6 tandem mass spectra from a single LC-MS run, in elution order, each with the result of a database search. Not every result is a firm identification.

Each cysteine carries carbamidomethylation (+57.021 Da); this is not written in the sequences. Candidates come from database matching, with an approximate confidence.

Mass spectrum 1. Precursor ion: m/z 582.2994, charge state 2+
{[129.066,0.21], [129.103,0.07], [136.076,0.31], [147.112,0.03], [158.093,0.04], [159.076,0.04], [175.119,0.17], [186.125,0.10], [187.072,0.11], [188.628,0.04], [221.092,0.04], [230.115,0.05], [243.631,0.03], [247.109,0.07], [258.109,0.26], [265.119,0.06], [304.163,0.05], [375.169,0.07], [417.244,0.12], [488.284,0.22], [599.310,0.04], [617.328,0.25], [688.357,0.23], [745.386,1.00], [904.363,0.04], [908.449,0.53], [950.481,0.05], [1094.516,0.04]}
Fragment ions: no ion series assigned
Possible peptides: unassigned
Observed mass: 1162.584 Da

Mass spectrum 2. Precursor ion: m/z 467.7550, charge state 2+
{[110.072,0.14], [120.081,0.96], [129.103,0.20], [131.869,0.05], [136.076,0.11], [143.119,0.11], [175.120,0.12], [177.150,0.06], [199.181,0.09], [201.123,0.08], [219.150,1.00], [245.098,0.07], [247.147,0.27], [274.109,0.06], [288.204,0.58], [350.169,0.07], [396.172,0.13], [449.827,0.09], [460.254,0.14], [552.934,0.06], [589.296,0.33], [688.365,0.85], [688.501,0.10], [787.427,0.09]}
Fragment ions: no ion series assigned
Possible peptides: no peptide assigned
Observed mass: 933.495 Da

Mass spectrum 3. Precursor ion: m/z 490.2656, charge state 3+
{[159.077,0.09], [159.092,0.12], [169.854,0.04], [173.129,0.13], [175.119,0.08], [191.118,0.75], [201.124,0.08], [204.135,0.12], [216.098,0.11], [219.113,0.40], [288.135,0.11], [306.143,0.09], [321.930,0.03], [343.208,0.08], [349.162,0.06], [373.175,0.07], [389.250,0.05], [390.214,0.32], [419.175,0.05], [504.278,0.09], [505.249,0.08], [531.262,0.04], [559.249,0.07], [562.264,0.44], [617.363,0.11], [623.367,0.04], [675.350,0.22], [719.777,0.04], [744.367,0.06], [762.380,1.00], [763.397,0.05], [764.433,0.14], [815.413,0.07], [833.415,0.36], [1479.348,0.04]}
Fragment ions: no ion series assigned
Possible peptides: no reliable match
Observed mass: 1467.775 Da
Several fragments fit a peptide of similar m/z: FASLGDWGK/2 at m/z 490.75, with y2 204.14, b2 219.11, b3 306.14, y3 390.21, y5 562.26, y6 675.35, y7 762.38, y8 833.42

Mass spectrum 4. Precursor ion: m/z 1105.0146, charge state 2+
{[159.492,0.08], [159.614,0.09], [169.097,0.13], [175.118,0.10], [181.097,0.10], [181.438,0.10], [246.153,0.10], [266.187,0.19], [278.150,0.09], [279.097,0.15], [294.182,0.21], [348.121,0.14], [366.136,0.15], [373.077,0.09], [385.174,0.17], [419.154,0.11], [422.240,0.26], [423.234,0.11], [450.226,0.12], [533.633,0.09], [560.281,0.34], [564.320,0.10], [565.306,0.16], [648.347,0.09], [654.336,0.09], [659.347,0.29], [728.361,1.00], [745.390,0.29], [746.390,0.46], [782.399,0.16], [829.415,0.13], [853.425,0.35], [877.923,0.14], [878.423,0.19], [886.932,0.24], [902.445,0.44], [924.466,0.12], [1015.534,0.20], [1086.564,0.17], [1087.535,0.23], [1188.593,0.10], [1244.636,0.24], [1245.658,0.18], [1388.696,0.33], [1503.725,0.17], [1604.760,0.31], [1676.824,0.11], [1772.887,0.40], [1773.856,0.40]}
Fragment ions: no ion series assigned
Possible peptides: no peptide assigned
Observed mass: 2208.015 Da

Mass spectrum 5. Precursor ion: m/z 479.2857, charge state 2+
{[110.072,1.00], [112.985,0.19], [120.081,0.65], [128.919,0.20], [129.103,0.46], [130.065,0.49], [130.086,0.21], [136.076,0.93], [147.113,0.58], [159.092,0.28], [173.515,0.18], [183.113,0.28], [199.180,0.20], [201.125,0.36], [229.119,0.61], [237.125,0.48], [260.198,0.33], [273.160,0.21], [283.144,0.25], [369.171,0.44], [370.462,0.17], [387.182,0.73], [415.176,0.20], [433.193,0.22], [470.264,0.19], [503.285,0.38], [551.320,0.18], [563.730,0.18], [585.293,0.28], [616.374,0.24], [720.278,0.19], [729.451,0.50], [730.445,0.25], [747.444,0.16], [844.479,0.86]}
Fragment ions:
844.48 → y7
229.12 → b2
147.11 → y1
729.45 → y6
129.10 → y1-H2O
503.29 → y4
201.13 → a2
260.20 → y2
616.37 → y5
130.09 → y1-NH3
470.26 → internal LLNE
551.32 → b5-H2O
Possible peptides: {"IDLLNELK": "75%", "IDLINEIK": "20%"}
Observed mass: 956.557 Da

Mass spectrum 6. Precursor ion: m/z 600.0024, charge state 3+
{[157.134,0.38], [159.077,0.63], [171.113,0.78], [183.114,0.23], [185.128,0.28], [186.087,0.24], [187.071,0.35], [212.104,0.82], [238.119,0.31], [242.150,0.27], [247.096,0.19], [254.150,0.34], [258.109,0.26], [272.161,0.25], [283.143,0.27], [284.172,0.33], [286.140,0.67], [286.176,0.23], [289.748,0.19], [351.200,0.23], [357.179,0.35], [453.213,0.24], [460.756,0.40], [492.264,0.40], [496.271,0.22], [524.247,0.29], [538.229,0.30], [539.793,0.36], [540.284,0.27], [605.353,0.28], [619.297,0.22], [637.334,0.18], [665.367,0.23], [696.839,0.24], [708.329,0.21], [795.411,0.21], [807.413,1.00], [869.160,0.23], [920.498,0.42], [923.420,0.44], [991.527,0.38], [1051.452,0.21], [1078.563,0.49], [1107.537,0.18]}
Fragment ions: no ion series assigned
Possible peptides: no peptide assigned
Observed mass: 1796.985 Da
Several fragments fit a peptide of similar m/z: VADALTNAVAHVDDMPNALSALSDLHAHK/5 at m/z 600.11, with b2 171.11, y2 284.17, b3 286.14, b4 357.18, y4 492.26, y5 605.35, y7 807.41, y8 920.50, y9 991.53, y10 1078.56

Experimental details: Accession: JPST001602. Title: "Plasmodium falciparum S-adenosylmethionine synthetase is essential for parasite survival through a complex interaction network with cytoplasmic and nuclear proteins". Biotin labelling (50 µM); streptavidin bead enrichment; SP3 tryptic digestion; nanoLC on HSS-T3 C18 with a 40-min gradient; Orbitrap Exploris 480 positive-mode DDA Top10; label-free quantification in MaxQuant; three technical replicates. Recorded for this sample: organism: Plasmodium falciparum; strain: NF54; extract: streptavidin pull-down of biotinylated proteins; method: nanoLC-MS/MS Orbitrap Exploris 480 DDA positive mode. Digestion of the proteins employed trypsin. Fragmentation method: HCD.